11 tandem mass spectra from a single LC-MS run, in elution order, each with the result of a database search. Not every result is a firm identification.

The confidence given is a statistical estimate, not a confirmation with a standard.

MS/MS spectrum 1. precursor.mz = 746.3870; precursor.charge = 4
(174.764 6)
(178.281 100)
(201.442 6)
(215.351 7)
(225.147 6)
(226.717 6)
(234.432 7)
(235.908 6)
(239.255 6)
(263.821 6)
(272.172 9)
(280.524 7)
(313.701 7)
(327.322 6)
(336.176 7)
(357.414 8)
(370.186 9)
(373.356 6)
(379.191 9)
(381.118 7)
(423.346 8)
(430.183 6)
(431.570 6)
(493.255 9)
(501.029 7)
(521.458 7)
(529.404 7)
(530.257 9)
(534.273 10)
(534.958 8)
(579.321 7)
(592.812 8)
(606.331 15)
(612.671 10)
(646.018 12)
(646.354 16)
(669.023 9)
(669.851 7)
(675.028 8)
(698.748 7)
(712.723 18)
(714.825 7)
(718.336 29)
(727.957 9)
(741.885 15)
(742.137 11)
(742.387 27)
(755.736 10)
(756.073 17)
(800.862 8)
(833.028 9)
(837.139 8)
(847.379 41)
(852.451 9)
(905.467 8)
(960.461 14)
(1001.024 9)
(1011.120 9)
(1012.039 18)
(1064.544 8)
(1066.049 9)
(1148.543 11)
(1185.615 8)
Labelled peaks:
272.172,y2 +PR
530.257,y4 +EE
718.336,y6 +TS
847.379,y7 +E
960.461,y8 +I
1148.543,y10 +TS
379.191,b7^2
592.812,b11^2
646.018,b18^3
1012.039,b19^2 +S
675.028,b19^3
712.723,b20^3 +I
755.736,b21^3 +E
370.186,b7-H2O^2
534.273,b10-H2O^2
852.451,b16-H2O^2
741.885,p-H2O^4
742.137,p-NH3^4
646.354,b18^3+i
742.387,p-NH3^4+i
756.073,b21^3+i
Plausible peptides: {"RAAFSHSVQTVQKPSPITSIETSEEPR": "highly likely, 90%"}
Calculated monoisotopic mass: 2981.5207 Da; Protein's organism: Bacillus subtilis; Measured neutral mass: 2981.519 Da; Stretches of unproven order: R1-S7, V8-V11, Q12-I17, T22-S23, P26-R27

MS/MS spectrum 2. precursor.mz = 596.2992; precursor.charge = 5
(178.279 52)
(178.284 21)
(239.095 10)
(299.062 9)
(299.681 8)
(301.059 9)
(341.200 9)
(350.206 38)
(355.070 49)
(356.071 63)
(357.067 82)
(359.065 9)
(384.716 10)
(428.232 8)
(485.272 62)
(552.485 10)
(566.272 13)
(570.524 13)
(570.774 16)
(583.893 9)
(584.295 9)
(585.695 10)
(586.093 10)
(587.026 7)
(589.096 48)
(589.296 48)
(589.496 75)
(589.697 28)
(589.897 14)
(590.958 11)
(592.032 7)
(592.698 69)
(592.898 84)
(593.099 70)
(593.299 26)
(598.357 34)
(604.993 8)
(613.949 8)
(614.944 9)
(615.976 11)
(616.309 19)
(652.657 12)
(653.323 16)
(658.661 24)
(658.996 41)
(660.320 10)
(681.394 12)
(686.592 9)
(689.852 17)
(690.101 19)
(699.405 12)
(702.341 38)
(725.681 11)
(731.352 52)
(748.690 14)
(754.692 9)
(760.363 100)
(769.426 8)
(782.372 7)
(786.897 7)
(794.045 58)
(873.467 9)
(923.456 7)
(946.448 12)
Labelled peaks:
660.320,y6
946.448,y9 +ANT
923.456,y17^2
615.976,y17^3
658.661,y18^3 +Q
702.341,y19^3 +M
731.352,y20^3 +S
760.363,y21^3 +S
794.045,y22^3 +T
485.272,b4
598.357,b5 +L
299.681,b5^2
699.405,b6 +T
350.206,b6^2
873.467,b8 +SS
681.394,b6-H2O
341.200,b6-H2O^2
384.716,b7-H2O^2
428.232,b8-H2O^2
592.698,p-H2O^5
592.898,p-NH3^5
593.099,p-NH3^5+i
593.299,p-NH3^5+2i
616.309,y17^3+i
658.996,y18^3+i
Plausible peptides: {"KLNELTSSMQGHQVEIVHANTPEESAK": "highly likely, 90%"}
Calculated monoisotopic mass: 2976.4611 Da; Protein's organism: Bacillus subtilis; Measured neutral mass: 2976.460 Da; Stretches of unproven order: K1-E4, G11-H18, A19-T21, P22-K27

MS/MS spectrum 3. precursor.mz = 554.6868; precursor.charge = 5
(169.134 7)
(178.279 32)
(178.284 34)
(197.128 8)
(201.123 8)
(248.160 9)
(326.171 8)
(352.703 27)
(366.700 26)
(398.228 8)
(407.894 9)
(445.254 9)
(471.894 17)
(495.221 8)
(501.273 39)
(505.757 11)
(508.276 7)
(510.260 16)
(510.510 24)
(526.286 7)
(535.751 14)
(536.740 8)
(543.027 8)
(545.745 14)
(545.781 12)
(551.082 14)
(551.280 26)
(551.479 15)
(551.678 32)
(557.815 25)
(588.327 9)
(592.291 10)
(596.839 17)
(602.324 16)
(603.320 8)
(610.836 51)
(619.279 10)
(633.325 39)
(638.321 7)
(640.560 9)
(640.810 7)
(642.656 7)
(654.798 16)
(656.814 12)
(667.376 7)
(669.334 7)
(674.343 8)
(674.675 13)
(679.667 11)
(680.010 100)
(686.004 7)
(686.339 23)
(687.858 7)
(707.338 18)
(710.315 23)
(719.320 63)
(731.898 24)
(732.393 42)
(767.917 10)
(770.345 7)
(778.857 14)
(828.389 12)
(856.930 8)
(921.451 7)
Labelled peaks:
535.751,y9^2
592.291,y10^2 +I
656.814,y11^2 +E
707.338,y12^2 +T
471.894,y12^3
856.930,y15^2 +VTV
921.451,y16^2 +E
680.010,y18^3 +PV
633.325,b5
732.393,b6 +V
366.700,b6^2
551.082,p-H2O^5
551.280,p-NH3^5
326.171,internal PVE
526.286,internal PVEVT
551.479,p-NH3^5+i
551.678,p-NH3^5+2i
Plausible peptides: {"FKDEIVPVEVTVTEIGEDHKPMEK": "highly likely, 90%"}
Calculated monoisotopic mass: 2768.3942 Da; Protein's organism: Bacillus subtilis; Measured neutral mass: 2768.398 Da; Stretches of unproven order: F1-I5, P7-V8, V10-V12, G16-K24

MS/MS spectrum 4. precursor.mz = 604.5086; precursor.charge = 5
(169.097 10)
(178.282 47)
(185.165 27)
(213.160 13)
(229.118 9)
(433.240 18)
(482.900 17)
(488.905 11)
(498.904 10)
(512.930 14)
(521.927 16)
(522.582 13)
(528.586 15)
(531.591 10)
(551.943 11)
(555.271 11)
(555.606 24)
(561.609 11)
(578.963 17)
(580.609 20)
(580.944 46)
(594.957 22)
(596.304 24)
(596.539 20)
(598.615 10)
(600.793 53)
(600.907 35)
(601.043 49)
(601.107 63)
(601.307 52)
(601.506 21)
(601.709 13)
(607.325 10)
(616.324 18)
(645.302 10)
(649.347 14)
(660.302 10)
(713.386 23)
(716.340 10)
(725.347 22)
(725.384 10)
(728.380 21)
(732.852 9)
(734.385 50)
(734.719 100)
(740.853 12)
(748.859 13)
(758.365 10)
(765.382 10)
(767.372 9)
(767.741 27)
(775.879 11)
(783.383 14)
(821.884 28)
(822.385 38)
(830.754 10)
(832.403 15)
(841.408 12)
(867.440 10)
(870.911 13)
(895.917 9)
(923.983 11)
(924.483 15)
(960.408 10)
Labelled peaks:
645.302,y5
716.340,y6 +A
960.408,y8 +DE
728.380,y13^2
732.852,b13^2
488.905,b13^3
521.927,b14^3 +V
867.440,b16^2 +IG
923.983,b17^2 +L
616.324,b17^3
649.347,b18^3 +V
725.384,b20^3 +LD
600.907,p-H2O^5
601.107,p-NH3^5
601.307,p-NH3^5+i
601.506,p-NH3^5+2i
601.709,p-NH3^5+3i
924.483,b17^2+i
Plausible peptides: {"ERNIVAYHEGGHTVIGLVLDEADM(+15.99)VHK": "highly likely, 90%"}
Calculated monoisotopic mass: 3017.5029 Da; Protein's organism: Bacillus subtilis; Measured neutral mass: 3017.507 Da; Stretches of unproven order: E1-T13, I15-G16, D23-K27

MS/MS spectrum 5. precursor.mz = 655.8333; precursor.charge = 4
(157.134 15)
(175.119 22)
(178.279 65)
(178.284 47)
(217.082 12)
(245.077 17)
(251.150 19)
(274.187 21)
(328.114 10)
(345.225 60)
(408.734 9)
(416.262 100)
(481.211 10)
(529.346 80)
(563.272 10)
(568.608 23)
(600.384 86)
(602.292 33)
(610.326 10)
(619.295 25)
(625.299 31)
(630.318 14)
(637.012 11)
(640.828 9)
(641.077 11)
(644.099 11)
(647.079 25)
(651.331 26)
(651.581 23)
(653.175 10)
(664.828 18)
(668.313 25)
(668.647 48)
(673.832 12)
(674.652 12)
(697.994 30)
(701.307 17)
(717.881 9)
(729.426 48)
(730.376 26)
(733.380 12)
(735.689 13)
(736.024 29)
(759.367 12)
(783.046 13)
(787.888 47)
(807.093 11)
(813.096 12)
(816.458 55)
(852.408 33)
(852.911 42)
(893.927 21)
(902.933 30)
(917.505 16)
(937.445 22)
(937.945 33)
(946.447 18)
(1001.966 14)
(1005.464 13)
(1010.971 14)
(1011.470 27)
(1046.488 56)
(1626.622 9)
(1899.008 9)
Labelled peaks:
175.119,y1 +R
274.187,y2 +V
345.225,y3 +A
416.262,y4 +A
529.346,y5 +L
600.384,y6 +A
729.426,y7 +E
816.458,y8 +S
408.734,y8^2
917.505,y9 +T
251.150,b2 +HI
701.307,b5 +FC[+71.0371]E
630.318,b10^2
673.832,b11^2 +S
730.376,b12^2 +L
787.888,b13^2 +D
852.408,b14^2 +E
568.608,b14^3
902.933,b15^2 +T
602.292,b15^3
946.447,b16^2 +S
1010.971,b17^2 +E
1046.488,b18^2 +A
697.994,b18^3
735.689,b19^3 +L
759.367,b20^3 +A
783.046,b21^3 +A
664.828,b11-H2O^2
893.927,b15-H2O^2
937.445,b16-H2O^2
1001.966,b17-H2O^2
651.331,p-H2O^4
651.581,p-NH3^4
217.082,internal SE
245.077,internal DE
736.024,b19^3+i
852.911,b14^2+i
937.945,b16-H2O^2+i
1011.470,b17^2+i
Plausible peptides: {"HIFC[+71.0371]EKPVSFSLDETSEALAAVR": "highly likely, 90%"}
Protein's organism: Bacillus subtilis; Measured neutral mass: 2619.304 Da

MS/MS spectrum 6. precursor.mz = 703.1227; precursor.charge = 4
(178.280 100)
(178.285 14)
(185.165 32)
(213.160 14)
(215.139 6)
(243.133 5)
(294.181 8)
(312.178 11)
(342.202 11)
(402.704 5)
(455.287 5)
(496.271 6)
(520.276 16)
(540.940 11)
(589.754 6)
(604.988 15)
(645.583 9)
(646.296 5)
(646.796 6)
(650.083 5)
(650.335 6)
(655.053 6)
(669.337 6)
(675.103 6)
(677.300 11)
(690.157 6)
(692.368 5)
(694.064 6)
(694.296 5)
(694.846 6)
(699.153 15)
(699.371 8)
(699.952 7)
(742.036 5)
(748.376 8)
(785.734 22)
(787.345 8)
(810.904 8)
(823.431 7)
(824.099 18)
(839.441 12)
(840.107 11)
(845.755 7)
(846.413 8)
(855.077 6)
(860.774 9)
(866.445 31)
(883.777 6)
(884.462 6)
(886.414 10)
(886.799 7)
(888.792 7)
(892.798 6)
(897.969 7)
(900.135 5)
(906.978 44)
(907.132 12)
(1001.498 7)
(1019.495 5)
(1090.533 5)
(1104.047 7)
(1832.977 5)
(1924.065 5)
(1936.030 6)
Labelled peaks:
294.181,y2 +FK
520.276,y4 +PE
402.704,y6^2 +FH
1019.495,y8 +SQ
1090.533,y9 +A
785.734,y19^3
823.431,y20^3 +I
866.445,y21^3 +E
650.083,y21^4
213.160,b2 +LV
342.202,b3 +E
455.287,b4 +I
839.441,b21^3
185.165,a2
650.335,y21^4+i
Plausible peptides: {"LVEIIELKDHPWFVASQFHPEFK": "highly likely, 90%"}
Calculated monoisotopic mass: 2808.4639 Da; Protein's organism: Bacillus subtilis; Measured neutral mass: 2808.462 Da; Stretches of unproven order: L1-V2, I5-V14, S16-Q17, F18-H19, P20-E21, F22-K23

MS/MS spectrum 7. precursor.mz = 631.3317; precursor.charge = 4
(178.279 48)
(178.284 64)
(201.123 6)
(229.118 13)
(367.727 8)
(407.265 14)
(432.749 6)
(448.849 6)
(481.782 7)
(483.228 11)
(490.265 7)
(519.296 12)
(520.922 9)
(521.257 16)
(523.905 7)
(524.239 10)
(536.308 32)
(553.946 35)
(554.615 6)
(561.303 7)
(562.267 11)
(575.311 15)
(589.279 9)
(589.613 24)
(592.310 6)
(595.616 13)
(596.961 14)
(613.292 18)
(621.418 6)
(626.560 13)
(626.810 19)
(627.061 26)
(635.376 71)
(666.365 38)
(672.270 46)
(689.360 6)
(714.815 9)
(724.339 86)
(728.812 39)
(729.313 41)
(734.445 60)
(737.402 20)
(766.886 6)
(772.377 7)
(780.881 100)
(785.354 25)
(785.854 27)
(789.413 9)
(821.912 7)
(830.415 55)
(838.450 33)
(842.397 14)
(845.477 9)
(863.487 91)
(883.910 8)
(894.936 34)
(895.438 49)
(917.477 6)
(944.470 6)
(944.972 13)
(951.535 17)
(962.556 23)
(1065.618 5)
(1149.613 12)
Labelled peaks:
407.265,y3 +FLK
536.308,y4 +E
635.376,y5 +V
734.445,y6 +V
367.727,y6^2
863.487,y7 +E
962.556,y8 +V
481.782,y8^2
917.477,y15^2
490.265,b4
561.303,b5 +A
689.360,b7 +GA
724.339,b13^2
483.228,b13^3
780.881,b14^2 +L
520.922,b14^3
830.415,b15^2 +V
553.946,b15^3
894.936,b16^2 +E
596.961,b16^3
944.470,b17^2 +V
845.477,y7-H2O
201.123,internal VE-CO
229.118,internal VE
521.257,b14^3+i
895.438,b16^2+i
944.972,b17^2+i
Plausible peptides: {"FKDVAGADEEKQELVEVVEFLK": "highly likely, 90%"}
Calculated monoisotopic mass: 2521.2952 Da; Protein's organism: Bacillus subtilis; Measured neutral mass: 2521.298 Da; Stretches of unproven order: F1-V4, G6-A7, D8-E13, F20-K22

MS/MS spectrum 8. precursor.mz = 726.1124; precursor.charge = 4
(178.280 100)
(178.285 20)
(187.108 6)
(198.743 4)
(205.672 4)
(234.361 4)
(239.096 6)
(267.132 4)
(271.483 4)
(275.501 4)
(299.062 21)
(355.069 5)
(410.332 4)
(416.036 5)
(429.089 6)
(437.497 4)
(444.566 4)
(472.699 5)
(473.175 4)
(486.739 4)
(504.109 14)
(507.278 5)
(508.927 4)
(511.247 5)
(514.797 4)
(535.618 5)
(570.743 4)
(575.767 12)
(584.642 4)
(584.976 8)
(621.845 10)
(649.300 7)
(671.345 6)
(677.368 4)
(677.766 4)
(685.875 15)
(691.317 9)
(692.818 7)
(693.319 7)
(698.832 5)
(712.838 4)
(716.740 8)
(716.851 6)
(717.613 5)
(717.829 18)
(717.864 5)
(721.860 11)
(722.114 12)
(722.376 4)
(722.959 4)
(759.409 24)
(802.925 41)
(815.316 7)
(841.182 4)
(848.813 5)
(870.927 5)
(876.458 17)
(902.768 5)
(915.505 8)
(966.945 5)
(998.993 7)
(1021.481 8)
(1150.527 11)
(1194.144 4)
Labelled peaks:
915.505,y7
514.797,y8^2 +L
621.845,y10^2 +DV
685.875,y11^2 +Q
759.409,y12^2 +F
802.925,y13^2 +S
535.618,y13^3
876.458,y14^2 +F
584.642,y14^3
187.108,b2 +VS
1021.481,b9
511.247,b9^2
1150.527,b10 +E
575.767,b10^2
649.300,b11^2 +F
692.818,b12^2 +S
677.368,y11-NH3^2
721.860,p-NH3^4
584.976,y14^3+i
693.319,b12^2+i
722.114,p-NH3^4+i
Plausible peptides: {"VSIKYEDADEFSFQDVLFHETIIR": "highly likely, 90%"}
Calculated monoisotopic mass: 2900.4232 Da; Protein's organism: Bacillus subtilis; Measured neutral mass: 2900.420 Da; Stretches of unproven order: V1-S2, I3-D9, D15-V16, F18-R24

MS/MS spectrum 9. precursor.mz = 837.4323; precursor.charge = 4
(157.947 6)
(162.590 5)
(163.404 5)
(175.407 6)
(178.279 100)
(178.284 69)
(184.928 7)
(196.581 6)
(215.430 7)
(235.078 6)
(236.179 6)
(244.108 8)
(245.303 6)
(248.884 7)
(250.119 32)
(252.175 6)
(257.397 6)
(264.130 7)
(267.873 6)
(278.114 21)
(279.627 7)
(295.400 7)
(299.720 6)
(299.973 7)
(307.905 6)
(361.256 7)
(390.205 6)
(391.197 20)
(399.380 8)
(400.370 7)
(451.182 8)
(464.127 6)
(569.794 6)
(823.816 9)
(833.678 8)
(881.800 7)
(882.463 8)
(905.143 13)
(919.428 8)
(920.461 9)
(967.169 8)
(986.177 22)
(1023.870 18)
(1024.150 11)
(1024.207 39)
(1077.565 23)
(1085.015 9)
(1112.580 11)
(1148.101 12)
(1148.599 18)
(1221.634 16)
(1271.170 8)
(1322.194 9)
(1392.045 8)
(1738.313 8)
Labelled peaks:
920.461,y15^2
1112.580,y19^2
1148.101,y20^2 +A
1221.634,y21^2 +F
1271.170,y22^2 +V
905.143,y24^3 +AT
967.169,y25^3 +W
1023.870,y27^3 +IG
278.114,b2 +NY
391.197,b3 +I
986.177,b26^3
250.119,a2
1024.207,y27^3+i
1148.599,y20^2+i
Plausible peptides: {"NYIGWATVFAATVLNQPDRPEIKEELESR": "highly likely, 90%"}
Calculated monoisotopic mass: 3345.6994 Da; Protein's organism: Bacillus subtilis; Measured neutral mass: 3345.700 Da; Stretches of unproven order: N1-Y2, A6-T7, A11-L14, N15-L26, E27-R29

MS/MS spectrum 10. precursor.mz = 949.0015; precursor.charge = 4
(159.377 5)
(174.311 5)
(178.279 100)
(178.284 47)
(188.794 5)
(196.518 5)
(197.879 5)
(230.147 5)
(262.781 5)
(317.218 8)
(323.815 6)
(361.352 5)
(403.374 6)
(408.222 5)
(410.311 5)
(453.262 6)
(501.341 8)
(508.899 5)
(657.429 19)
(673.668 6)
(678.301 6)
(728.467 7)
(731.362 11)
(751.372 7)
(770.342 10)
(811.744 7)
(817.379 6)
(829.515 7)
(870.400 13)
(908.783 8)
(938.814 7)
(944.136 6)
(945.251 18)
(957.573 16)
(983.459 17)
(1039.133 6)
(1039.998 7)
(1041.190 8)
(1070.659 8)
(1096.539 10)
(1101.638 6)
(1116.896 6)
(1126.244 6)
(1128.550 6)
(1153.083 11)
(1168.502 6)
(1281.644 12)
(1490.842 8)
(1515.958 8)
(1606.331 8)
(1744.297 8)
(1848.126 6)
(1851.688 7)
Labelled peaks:
317.218,y3 +GLK
501.341,y5 +AL
657.429,y7 +GV
728.467,y8 +A
829.515,y9 +T
957.573,y10 +Q
1070.659,y11 +I
770.342,b14^2
870.400,b16^2 +LS
Plausible peptides: {"GHFRGNQMPDDVNALSPQIIIGAQYIQTAGVALGLK": "about even, 45%", "GHFRGNQMPDDVNALSPQIIIGAQYIQTAGVALGIK": "about even, 45%"}
Leucine and isoleucine cannot be told apart here.
Measured neutral mass: 3791.977 Da

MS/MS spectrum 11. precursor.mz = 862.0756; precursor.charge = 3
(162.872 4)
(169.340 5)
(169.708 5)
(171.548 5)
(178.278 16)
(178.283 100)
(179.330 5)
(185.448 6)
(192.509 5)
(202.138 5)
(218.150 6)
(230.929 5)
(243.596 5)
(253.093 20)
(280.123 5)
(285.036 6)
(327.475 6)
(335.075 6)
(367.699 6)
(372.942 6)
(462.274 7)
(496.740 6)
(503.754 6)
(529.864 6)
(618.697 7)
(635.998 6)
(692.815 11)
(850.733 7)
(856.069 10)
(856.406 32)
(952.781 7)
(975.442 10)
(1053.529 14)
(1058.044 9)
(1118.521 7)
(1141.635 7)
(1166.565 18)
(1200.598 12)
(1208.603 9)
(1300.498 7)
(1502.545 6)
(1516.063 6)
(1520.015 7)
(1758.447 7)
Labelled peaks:
218.150,y2 +AK
462.274,y4 +LM
1053.529,y9
1200.598,y10 +F
1166.565,y20^2
253.093,b2 +DH
692.815,b12^2
1118.521,b19^2
856.069,p-H2O^3
856.406,p-NH3^3
Plausible peptides: {"DHSDLTEKLDTEFSEFEVLMAK": "highly likely, 90%"}
Calculated monoisotopic mass: 2583.2051 Da; Protein's organism: Bacillus subtilis; Measured neutral mass: 2583.205 Da; Stretches of unproven order: D1-H2, S3-E12, S14-V18, A21-K22

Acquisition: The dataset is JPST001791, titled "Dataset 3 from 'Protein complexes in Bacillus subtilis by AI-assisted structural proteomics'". The sample derives from Bacillus subtilis subsp. subtilis str. 168. Sample details: strain: 168; material: cells, soluble proteome; treatment: in-cell crosslinking with DSSO; extract: crosslinked peptides enriched by cation exchange and size exclusion chromatography. The digesting enzyme was trypsin. Data acquired on Orbitrap Fusion Lumos.